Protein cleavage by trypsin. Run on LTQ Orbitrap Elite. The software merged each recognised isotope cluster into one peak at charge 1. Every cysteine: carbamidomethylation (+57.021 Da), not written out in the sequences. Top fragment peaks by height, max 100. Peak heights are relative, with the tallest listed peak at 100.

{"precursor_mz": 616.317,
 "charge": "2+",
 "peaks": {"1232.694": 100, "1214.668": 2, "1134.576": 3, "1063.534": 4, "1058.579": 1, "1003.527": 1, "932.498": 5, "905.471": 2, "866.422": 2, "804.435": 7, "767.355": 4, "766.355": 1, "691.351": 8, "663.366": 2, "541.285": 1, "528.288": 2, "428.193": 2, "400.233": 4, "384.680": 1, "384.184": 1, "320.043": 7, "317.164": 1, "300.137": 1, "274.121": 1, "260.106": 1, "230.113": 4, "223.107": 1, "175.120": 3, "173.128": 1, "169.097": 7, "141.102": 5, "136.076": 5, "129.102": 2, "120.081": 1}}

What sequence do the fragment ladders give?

From precursor m/z 616.317 and charge 2+, the neutral mass comes to 1230.619 Da.

For the y series, read from the C-terminus and start from water plus a proton (19.018):
y1 175.120: +156.102 = R
y ion 400.233: +225.113 = a gap consistent with P + Q
y ion 528.288: +128.055 = Q
y ion 691.351: +163.063 = Y
y ion 804.435: +113.084 = L/I
y ion 932.498: +128.063 = Q
y ion 1063.534: +131.036 = M
y ion 1134.576: +71.042 = A
Gap from the last y ion to MH+: 97.05 = P

In the b series, reading runs from the N-terminus and begins at a proton (1.007):
b2 169.097: +168.090 = a gap consistent with A + P
b3 300.137: +131.040 = M
b4 428.193: +128.056 = Q
b5 541.285: +113.092 = L/I

From these steps alone: PAMQLYQ(225.113 Da)R. Mass does not tell L from I, so L stands for either.

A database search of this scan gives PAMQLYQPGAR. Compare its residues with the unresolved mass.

225.113: PGA, 225.111 by calculation
Whole peptide: calculated 1230.618 Da, measured 1230.619.

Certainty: confident, 99%
What each peak is: y1 +R at 175.120, y4 +PGA at 400.233, y5 +Q at 528.288, y6 +Y at 691.351, y7 +L at 804.435, y8 +Q at 932.498, y9 +M at 1063.534, y10 +A at 1134.576, b2 +PA at 169.097, b3 +M at 300.137, b4 +Q at 428.193, b5 +L at 541.285, a2 at 141.102, imm(Y) at 136.076